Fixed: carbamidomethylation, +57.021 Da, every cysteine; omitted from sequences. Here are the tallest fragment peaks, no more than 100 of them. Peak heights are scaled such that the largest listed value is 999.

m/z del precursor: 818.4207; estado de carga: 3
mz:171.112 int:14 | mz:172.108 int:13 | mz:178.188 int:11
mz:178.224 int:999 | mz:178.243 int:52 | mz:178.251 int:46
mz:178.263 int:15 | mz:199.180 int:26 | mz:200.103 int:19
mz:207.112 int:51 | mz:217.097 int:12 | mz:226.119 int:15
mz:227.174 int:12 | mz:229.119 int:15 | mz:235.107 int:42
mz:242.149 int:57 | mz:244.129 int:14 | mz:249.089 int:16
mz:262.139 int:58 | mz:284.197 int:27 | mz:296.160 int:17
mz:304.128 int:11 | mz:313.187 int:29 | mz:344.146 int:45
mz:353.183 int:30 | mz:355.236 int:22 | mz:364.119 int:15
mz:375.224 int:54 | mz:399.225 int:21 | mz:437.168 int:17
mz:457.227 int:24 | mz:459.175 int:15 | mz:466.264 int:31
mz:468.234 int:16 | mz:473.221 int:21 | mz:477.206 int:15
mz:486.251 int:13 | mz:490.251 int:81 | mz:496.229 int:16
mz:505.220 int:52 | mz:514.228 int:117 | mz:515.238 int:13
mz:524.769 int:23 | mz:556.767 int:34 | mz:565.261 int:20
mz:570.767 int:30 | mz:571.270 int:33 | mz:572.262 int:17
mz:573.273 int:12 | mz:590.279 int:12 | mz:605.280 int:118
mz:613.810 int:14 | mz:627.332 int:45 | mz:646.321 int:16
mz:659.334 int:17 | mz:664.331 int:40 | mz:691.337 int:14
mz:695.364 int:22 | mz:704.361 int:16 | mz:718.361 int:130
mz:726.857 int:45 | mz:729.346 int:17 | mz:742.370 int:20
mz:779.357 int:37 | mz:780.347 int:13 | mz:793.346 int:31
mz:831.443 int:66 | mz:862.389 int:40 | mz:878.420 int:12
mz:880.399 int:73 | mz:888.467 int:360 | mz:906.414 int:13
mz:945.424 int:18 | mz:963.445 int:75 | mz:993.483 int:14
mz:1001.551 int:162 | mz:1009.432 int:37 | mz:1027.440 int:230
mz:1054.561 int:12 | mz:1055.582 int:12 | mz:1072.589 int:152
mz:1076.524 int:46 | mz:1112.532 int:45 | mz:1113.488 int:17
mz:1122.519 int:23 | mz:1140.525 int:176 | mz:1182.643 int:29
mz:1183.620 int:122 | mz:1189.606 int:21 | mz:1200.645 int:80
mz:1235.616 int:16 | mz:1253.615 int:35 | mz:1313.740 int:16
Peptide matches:
- FSSDKVDTM[Oxidation]IIQAIGLLDDLDK (99%)
Modified residues: oxidation on M9 | Chemical formula: C107H177N25O38S | Precursor error: -0.2 ppm | Matched intensity: 65% | Cleavages seen: 18 of 21 | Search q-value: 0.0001 | Measured neutral mass: 2452.240 Da | Order not shown by the fragments: F1-S2, S3-D4, D21-K22
Identified fragments:
262.139: y2 +DK
375.224: y3 +L
490.251: y4 +D
605.280: y5 +D
718.361: y6 +L
831.443: y7 +L
888.467: y8 +G
1001.551: y9 +I
1072.589: y10 +A
1200.645: y11 +Q
1313.740: y12 +I
235.107: b2 +FS
437.168: b4 +SD
565.261: b5 +K
664.331: b6 +V
779.357: b7 +D
880.399: b8 +T
1027.440: b9 +M[Oxidation]
514.228: b9++
1140.525: b10 +I
570.767: b10++
1253.615: b11 +I
691.337: b12++ +Q
726.857: b13++ +A
244.129: y2-H2O
473.221: y4-NH3
1182.643: y11-H2O
1183.620: y11-NH3
217.097: b2-H2O
304.128: b3-H2O
646.321: b6-H2O
862.389: b8-H2O
963.445: b9-CH4SO
1009.432: b9-H2O
505.220: b9-H2O++
1076.524: b10-CH4SO
1122.519: b10-H2O
1189.606: b11-CH4SO
207.112: a2
1112.532: a10
171.112: int IG
172.108: int QA-CO
199.180: int II-CO
200.103: int QA
227.174: int II
229.119: int LD
242.149: int IQ
249.089: int TM[Oxidation]
284.197: int IGL
313.187: int IQA
344.146: int LDD
355.236: int IIQ
364.119: int DTM[Oxidation]
399.225: int GLLD
457.227: int LLDD
459.175: int DDLD
571.270: b10++ M+1

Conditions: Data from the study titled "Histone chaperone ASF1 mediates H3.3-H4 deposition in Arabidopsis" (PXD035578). The sample comes from Arabidopsis thaliana. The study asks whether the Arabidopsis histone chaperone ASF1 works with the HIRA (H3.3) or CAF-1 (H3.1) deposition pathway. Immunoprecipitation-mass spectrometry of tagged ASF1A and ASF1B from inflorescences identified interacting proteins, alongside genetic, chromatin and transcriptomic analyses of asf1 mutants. Sample conditions: strain: Col-0; method: IP-MS, 140 min gradient, Orbitrap. Protease for the digest: trypsin. The peptide ions were fragmented by HCD.